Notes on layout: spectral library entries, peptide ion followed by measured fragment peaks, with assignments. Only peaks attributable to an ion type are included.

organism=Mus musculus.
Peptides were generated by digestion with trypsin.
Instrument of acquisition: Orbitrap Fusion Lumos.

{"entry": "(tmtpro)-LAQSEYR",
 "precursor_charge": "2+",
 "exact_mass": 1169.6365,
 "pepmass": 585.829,
 "peaks": [[101.072,5,"imm(Q)"],[102.056,14,"imm(E)"],[112.088,11,"imm(R-NH3)"],[136.076,51,"imm(Y)"],[158.093,29,"y1-NH3"],[175.120,79,"y1"],[305.216,24,"cleaved tag"],[321.158,34,"y2-NH3"],[338.184,100,"y2"],[390.308,15,"a1"],[416.181,5,"int(AQSE)"],[418.300,34,"b1"],[467.225,6,"y3"],[489.339,32,"b2"],[537.237,14,"y4-NH3"],[554.262,10,"y4"],[589.403,7,"a3"],[617.396,26,"b3"],[665.294,8,"y5-NH3"],[682.323,9,"y5"],[686.423,10,"b4-H2O"],[704.434,19,"b4"],[736.328,7,"y6-NH3"],[753.355,25,"y6"],[805.477,13,"a5"],[815.460,4,"b5-H2O"],[833.472,25,"b5"]]}
Posterior probability: 0.99

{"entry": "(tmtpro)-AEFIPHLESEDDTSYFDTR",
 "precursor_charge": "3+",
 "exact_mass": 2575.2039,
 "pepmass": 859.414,
 "peaks": [[110.072,26,"imm(H)"],[112.087,4,"imm(R-NH3)"],[120.081,16,"imm(F)"],[136.076,10,"imm(Y)"],[158.094,6,"y1-NH3"],[175.120,16,"y1"],[189.089,3,"int(TS)"],[207.125,29,"int(PH-CO)"],[235.120,36,"int(PH)"],[259.143,6,"y2-NH3"],[276.168,81,"y2"],[305.217,7,"cleaved tag"],[348.205,6,"int(IPH)"],[376.253,11,"b1"],[500.285,13,"b6²⁺"],[505.295,40,"b2"],[621.347,3,"b8²⁺"],[624.370,19,"a3"],[652.364,100,"b3"],[737.453,15,"a4"],[765.448,93,"b4"],[889.403,22,"y7"],[1004.444,11,"y8"],[1119.465,6,"y9"],[1335.541,10,"y11"],[1336.552,11,"y11 iso1"],[1464.582,10,"y12"],[1577.661,8,"y13"]]}
Posterior probability: 0.99

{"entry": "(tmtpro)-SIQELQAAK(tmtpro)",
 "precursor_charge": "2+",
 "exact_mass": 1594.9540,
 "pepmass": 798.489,
 "peaks": [[258.109,19,"int(QE)"],[305.216,53,"cleaved tag"],[371.196,18,"int(IQE)"],[392.248,76,"b1"],[451.322,68,"y1"],[477.340,18,"a2"],[505.332,37,"b2"],[522.360,59,"y2"],[593.398,45,"y3"],[633.391,47,"b3"],[704.432,18,"y4-NH3"],[721.454,39,"y4"],[734.435,28,"a4"],[762.433,100,"b4"],[834.543,21,"y5"],[875.515,60,"b5"],[963.571,13,"y6"],[1003.583,63,"b6"],[1074.610,52,"b7"],[1145.656,13,"b8"]]}
Posterior probability: 0.99

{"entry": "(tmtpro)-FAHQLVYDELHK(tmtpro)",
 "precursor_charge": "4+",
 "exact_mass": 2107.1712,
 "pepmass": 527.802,
 "peaks": [[101.071,11,"imm(Q)"],[102.055,4,"imm(E)"],[110.072,100,"imm(H)"],[120.081,3,"imm(F)"],[136.076,8,"imm(Y)"],[181.110,1,"int(AH-CO)"],[185.165,3,"int(LV-CO)"],[209.104,2,"int(AH)"],[213.160,3,"int(LV)"],[214.156,4,"int(QL-CO)"],[223.156,2,"int(LH-CO)"],[235.146,1,"int(VY-CO)"],[242.151,3,"int(QL)"],[245.079,3,"int(DE)"],[251.103,1,"int(YD-CO)"],[251.150,2,"int(LH)"],[263.141,1,"int(VY)"],[266.126,2,"int(HQ)"],[279.099,4,"int(YD)"],[294.694,18,"y2²⁺"],[305.216,8,"cleaved tag"],[330.694,10,"b3²⁺"],[337.164,1,"int(AHQ)"],[341.218,2,"int(QLV)"],[351.235,2,"y3²⁺"],[358.163,1,"int(DEL)"],[378.168,2,"int(VYD)"],[380.195,1,"int(ELH)"],[394.724,30,"b4²⁺"],[406.753,2,"y4-H2O²⁺"],[408.142,3,"int(YDE)"],[424.290,4,"a1"],[442.754,2,"b5-NH3²⁺"],[451.265,6,"b5²⁺"],[451.322,27,"y1"],[451.766,6,"b5²⁺ iso1"],[452.279,19,"b1"],[495.322,4,"a2"],[500.801,3,"b6²⁺"],[507.212,1,"int(VYDE)"],[523.322,39,"b2"],[554.800,3,"y6²⁺"],[588.381,16,"y2"],[604.337,1,"y7²⁺"],[631.330,3,"b8-NH3²⁺"],[639.848,2,"b8²⁺"],[640.348,2,"b8²⁺ iso1"],[660.382,15,"b3"],[788.438,2,"b4"],[830.513,1,"y4"],[901.523,1,"b5"],[945.537,1,"y5"],[1108.595,2,"y6"]]}
Posterior probability: 0.99